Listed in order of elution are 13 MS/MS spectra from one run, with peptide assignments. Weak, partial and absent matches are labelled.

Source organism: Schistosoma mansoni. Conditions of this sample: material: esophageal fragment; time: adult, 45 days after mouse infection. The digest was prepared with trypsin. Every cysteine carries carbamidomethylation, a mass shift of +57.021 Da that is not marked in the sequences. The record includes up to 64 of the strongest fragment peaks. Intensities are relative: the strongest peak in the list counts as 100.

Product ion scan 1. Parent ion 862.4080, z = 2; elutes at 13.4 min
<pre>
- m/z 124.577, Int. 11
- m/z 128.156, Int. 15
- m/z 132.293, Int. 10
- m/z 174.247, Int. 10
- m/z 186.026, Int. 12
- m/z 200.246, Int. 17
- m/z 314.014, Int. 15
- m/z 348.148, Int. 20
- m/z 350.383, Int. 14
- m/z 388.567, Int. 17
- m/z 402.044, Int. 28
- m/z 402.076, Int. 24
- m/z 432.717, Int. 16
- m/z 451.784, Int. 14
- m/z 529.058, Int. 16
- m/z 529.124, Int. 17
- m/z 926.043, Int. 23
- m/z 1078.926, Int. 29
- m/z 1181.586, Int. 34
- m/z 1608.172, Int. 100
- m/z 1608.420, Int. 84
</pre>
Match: unknown

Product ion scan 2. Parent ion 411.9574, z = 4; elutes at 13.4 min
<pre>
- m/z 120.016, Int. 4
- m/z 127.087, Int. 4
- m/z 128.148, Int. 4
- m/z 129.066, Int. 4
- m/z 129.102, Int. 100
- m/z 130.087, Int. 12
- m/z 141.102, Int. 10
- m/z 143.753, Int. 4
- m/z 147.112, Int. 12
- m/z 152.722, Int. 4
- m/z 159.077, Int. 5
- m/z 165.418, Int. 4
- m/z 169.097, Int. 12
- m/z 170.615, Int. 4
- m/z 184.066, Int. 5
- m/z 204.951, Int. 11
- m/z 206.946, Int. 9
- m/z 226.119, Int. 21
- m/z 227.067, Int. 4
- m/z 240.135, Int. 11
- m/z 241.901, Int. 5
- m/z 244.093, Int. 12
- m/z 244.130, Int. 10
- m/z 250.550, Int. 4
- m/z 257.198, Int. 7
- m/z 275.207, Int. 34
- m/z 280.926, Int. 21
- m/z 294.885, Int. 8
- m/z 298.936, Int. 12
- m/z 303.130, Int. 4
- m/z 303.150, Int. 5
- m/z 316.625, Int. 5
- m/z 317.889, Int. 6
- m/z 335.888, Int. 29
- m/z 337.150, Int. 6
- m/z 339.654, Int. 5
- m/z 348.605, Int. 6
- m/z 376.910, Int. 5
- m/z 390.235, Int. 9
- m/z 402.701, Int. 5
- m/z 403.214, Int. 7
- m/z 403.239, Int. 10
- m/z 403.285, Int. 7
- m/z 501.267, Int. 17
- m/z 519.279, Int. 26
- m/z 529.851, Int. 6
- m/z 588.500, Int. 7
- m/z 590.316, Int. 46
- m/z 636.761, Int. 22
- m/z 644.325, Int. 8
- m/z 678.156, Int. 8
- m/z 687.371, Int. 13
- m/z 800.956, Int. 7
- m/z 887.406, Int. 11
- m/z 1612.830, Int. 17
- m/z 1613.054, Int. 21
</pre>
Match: unassigned

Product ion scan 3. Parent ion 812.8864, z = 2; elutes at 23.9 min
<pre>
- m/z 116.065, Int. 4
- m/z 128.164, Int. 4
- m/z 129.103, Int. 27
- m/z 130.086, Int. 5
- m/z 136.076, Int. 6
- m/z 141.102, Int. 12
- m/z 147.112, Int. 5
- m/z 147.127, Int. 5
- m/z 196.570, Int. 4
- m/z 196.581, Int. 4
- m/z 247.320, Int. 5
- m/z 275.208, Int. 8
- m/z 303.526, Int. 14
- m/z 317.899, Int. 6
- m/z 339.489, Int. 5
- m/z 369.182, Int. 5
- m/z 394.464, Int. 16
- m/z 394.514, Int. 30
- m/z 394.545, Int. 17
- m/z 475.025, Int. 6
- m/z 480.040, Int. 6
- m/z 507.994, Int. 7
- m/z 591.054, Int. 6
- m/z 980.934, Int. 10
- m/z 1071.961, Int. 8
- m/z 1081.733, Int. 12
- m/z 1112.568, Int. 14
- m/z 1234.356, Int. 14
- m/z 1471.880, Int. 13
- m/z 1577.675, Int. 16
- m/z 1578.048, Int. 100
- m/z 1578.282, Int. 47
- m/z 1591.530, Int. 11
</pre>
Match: no confident match

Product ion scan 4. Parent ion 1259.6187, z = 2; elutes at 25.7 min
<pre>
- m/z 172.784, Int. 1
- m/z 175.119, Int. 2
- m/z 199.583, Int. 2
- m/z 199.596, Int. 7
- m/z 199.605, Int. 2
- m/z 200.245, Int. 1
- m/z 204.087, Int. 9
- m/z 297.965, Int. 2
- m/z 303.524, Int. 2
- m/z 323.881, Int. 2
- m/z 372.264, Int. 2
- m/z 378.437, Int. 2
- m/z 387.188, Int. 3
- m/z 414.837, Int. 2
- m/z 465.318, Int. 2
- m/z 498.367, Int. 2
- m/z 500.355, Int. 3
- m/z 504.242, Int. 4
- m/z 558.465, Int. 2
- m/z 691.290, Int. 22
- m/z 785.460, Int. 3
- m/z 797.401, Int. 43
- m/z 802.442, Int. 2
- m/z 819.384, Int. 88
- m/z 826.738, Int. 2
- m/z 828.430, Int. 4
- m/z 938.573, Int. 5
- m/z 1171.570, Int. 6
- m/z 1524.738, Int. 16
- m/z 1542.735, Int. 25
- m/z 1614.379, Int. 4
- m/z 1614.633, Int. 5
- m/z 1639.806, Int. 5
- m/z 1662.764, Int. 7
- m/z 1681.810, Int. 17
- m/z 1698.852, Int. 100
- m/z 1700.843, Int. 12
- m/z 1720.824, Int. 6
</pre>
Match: no peptide assigned

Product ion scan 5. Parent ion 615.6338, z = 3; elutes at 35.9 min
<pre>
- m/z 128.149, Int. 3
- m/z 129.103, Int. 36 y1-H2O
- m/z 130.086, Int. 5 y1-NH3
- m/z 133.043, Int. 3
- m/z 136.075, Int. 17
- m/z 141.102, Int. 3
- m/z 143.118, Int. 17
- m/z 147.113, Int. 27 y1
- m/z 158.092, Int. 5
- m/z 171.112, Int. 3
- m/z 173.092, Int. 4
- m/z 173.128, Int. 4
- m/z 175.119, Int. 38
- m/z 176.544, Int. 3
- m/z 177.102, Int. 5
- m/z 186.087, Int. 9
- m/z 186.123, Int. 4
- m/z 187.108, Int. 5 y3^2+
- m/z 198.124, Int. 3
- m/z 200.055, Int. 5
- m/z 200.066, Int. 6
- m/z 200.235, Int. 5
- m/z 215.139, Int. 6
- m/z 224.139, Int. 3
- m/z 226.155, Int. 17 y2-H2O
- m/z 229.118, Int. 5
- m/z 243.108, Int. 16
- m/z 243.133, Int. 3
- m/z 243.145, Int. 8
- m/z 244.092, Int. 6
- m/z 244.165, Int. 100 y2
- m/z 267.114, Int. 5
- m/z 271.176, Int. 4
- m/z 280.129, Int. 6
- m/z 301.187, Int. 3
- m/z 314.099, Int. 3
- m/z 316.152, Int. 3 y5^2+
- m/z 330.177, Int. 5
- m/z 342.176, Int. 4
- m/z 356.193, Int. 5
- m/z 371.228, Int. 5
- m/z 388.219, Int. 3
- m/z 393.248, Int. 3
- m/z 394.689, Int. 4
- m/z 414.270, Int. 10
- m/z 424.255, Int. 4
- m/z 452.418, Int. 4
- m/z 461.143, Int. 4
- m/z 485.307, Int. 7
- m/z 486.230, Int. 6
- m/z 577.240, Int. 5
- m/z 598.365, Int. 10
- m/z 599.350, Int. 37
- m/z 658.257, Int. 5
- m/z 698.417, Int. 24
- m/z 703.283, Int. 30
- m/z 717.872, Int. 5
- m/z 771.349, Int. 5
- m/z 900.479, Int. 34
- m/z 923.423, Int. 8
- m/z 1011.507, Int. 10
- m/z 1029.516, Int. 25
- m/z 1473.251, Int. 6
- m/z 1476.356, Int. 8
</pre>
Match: ETNSTKPINTQEEEPK
Assignment confidence: 40%
Not ruled out: something else, probability 60%

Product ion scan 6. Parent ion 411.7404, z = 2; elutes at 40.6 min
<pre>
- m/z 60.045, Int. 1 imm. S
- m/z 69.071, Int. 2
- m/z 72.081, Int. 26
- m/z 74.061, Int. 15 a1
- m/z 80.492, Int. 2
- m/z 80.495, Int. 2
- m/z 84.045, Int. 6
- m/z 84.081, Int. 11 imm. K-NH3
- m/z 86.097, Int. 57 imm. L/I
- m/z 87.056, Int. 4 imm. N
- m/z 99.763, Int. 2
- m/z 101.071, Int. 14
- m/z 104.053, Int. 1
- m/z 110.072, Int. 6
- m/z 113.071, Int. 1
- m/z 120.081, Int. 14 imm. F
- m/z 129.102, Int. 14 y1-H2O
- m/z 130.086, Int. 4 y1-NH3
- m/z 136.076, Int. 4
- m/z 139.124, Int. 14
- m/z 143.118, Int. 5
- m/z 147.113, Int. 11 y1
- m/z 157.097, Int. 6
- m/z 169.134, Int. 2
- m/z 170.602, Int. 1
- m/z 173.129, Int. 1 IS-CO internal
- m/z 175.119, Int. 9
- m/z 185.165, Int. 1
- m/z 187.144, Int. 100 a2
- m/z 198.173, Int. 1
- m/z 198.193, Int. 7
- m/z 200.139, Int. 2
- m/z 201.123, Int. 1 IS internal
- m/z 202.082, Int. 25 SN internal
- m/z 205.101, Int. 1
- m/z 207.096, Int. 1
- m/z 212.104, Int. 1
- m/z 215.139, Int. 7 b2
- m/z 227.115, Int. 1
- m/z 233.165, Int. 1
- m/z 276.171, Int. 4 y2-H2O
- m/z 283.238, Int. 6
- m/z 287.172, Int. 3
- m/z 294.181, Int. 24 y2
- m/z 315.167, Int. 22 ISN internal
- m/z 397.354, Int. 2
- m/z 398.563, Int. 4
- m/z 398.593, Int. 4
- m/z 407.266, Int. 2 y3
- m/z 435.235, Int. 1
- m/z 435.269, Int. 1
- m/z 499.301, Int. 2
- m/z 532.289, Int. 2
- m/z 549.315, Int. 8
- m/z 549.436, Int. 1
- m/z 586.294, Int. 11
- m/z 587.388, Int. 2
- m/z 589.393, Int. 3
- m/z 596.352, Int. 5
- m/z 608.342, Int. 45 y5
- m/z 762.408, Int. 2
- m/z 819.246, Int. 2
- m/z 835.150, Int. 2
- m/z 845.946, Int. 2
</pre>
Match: TISNIFK
Assignment confidence: 45%
Not ruled out: something else, probability 55%

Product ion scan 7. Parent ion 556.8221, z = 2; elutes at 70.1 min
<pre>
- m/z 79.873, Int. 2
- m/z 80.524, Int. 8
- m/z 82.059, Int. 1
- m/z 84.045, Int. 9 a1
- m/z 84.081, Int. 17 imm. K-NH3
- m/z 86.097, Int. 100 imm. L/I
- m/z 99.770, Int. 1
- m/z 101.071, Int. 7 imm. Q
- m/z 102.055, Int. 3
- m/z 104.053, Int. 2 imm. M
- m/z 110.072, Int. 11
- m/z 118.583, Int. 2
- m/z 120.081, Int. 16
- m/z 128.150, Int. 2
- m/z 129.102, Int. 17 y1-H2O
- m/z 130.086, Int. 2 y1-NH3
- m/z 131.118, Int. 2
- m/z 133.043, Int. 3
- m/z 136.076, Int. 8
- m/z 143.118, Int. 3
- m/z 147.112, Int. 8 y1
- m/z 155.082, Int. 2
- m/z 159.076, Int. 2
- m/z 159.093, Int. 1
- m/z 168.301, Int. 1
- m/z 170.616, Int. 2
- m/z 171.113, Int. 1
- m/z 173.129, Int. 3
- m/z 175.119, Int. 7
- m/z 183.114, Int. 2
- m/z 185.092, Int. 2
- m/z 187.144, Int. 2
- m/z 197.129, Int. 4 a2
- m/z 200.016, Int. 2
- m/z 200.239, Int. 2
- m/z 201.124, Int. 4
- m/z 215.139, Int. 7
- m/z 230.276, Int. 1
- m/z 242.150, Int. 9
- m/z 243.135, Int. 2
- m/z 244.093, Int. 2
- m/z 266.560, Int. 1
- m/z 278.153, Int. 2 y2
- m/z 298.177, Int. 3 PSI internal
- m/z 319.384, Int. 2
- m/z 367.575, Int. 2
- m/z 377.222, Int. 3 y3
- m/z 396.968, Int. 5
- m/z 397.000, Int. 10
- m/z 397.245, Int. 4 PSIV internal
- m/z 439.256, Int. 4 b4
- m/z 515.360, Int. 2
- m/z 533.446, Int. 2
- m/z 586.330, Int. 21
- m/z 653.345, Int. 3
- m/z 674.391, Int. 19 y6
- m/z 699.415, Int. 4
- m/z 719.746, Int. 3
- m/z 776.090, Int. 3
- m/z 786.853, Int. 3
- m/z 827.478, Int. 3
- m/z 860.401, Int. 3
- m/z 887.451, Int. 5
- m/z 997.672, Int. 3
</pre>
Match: [-17.0265]-QLITPSIVMK
Assignment confidence: 40%
Not ruled out: something else, probability 60%

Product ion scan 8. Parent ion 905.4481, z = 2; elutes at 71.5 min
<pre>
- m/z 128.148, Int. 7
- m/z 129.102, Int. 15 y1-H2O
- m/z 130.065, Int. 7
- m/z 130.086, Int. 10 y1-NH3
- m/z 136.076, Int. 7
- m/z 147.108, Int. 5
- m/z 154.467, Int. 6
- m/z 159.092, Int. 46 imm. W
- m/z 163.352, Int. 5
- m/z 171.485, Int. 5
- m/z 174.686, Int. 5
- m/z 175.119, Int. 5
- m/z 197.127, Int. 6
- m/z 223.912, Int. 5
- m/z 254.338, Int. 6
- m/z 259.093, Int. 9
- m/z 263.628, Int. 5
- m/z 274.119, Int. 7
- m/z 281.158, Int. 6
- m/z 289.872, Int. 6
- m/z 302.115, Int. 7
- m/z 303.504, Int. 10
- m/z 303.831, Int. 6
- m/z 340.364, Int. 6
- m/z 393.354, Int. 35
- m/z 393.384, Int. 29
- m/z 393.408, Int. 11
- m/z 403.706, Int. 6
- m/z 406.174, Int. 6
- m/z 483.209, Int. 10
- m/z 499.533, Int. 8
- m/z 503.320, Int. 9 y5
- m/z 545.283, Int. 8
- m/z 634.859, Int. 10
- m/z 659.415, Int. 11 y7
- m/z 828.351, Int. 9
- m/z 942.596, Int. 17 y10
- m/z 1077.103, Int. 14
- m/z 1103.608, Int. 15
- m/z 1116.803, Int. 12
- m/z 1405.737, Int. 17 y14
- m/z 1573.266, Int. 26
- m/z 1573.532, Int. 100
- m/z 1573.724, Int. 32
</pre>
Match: MSWDCTSGLLGVALTAK
Assignment confidence: 85%
Not ruled out: something else, probability 15%
Modified residues: only the fixed ones

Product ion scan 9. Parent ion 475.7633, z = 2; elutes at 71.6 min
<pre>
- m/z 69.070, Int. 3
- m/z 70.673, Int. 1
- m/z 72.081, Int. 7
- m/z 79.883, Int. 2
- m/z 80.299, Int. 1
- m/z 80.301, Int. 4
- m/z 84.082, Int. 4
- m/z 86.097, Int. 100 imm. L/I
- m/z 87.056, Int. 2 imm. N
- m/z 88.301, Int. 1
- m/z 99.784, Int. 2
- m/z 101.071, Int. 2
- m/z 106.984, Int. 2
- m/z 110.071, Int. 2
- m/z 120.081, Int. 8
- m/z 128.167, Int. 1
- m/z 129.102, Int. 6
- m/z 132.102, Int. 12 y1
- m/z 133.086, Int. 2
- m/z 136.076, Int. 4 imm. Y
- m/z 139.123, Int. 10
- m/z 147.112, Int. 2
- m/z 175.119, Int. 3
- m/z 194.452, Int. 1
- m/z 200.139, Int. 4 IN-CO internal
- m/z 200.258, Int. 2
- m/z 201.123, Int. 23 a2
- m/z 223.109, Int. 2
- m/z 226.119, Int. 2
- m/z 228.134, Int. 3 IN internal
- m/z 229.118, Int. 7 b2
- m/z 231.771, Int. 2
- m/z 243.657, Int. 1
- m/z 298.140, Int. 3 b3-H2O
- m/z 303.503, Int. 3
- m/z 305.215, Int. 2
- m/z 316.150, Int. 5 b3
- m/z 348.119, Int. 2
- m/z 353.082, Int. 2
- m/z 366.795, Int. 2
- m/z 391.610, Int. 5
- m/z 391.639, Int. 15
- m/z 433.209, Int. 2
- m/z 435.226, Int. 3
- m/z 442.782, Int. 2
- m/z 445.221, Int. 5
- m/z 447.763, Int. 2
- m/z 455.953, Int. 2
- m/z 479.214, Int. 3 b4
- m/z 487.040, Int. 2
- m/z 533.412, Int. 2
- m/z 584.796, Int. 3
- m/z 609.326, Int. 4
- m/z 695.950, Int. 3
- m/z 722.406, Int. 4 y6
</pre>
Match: IDSYINIL
Assignment confidence: 25%
Not ruled out: something else, probability 75%

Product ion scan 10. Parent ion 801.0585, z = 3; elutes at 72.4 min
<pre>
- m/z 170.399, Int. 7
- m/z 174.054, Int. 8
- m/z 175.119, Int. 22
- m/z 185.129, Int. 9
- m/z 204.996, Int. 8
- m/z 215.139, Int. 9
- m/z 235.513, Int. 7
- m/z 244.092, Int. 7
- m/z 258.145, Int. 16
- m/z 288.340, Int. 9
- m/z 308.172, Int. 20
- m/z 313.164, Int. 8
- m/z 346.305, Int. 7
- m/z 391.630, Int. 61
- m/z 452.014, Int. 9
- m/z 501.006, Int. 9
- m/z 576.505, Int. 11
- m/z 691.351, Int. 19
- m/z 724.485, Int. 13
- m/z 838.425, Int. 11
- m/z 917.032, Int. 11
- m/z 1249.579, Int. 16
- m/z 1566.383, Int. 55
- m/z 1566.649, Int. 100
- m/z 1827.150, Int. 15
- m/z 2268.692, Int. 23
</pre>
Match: no confident match

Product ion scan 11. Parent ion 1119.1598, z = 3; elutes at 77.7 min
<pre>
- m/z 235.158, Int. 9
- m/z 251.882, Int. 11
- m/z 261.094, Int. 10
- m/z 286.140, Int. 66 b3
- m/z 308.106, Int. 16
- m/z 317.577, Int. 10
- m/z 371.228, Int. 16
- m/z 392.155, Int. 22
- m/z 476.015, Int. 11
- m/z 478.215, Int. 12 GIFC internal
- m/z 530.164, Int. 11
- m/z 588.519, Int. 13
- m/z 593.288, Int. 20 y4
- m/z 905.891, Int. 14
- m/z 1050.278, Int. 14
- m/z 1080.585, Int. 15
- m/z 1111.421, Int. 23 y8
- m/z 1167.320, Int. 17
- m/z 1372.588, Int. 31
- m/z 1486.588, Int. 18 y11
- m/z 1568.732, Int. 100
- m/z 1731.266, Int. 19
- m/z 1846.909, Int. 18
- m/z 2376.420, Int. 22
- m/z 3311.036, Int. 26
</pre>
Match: IDGIFCVAGGWVGGNAASHDFLENCDTMWR
Assignment confidence: 60%
Not ruled out: something else, probability 40%

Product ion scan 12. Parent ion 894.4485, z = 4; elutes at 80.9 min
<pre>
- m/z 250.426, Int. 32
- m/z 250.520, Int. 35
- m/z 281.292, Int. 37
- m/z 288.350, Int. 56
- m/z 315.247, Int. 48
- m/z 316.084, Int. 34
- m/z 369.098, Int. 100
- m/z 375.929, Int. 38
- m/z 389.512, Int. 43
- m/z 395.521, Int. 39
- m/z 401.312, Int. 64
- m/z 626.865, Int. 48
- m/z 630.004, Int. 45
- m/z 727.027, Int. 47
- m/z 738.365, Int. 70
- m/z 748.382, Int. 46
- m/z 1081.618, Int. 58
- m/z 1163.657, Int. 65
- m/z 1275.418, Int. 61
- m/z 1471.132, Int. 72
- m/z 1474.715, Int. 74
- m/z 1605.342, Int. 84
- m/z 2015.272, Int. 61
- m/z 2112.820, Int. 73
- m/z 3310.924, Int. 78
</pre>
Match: none found

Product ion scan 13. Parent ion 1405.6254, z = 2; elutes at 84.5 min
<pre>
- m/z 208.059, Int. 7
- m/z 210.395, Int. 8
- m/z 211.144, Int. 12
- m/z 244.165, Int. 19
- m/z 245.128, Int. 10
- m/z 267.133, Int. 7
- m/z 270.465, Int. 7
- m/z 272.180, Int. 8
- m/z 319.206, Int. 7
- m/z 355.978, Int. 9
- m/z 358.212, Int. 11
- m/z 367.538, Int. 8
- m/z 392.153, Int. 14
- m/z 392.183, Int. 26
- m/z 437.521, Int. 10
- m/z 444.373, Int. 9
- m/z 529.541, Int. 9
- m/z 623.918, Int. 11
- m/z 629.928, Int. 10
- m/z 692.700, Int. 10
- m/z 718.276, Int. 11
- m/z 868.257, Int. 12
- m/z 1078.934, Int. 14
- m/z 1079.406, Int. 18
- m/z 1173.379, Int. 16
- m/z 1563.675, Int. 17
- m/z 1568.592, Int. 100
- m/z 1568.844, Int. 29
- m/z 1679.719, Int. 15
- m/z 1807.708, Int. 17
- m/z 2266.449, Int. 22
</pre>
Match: no peptide assigned